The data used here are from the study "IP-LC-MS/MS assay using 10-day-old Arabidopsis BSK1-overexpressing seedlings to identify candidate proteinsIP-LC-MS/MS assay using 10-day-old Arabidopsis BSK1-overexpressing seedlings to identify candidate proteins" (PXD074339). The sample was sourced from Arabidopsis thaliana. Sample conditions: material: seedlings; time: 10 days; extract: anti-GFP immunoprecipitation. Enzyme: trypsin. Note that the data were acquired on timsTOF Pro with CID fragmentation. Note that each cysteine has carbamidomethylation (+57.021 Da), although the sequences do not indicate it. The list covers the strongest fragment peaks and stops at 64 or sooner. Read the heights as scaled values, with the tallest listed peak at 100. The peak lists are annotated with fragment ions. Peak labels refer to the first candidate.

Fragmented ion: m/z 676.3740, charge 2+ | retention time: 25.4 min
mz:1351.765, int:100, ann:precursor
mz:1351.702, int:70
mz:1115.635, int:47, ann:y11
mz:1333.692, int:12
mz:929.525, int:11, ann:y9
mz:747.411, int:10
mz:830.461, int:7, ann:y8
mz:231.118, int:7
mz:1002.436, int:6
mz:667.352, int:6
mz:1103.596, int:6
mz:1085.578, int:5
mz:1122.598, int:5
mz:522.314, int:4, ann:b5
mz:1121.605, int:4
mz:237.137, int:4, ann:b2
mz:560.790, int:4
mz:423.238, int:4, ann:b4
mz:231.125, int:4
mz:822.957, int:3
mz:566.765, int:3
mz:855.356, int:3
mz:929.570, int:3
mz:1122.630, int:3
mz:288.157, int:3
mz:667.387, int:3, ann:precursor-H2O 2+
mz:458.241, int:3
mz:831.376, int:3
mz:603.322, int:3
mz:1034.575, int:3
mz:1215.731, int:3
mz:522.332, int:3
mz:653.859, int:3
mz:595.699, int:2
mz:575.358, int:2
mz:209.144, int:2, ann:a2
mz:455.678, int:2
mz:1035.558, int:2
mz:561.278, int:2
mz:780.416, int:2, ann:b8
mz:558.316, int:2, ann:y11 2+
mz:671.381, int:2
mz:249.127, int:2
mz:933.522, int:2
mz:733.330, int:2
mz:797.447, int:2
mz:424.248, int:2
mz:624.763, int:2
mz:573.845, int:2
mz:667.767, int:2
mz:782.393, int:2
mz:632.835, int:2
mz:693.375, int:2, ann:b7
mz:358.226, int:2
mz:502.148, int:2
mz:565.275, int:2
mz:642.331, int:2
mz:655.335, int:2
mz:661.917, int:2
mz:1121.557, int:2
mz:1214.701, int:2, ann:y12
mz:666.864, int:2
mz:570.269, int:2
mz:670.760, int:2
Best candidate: HVSVVGNSVQGLR (0.90)
Modified residues: none; Theoretical neutral mass: 1350.7368 Da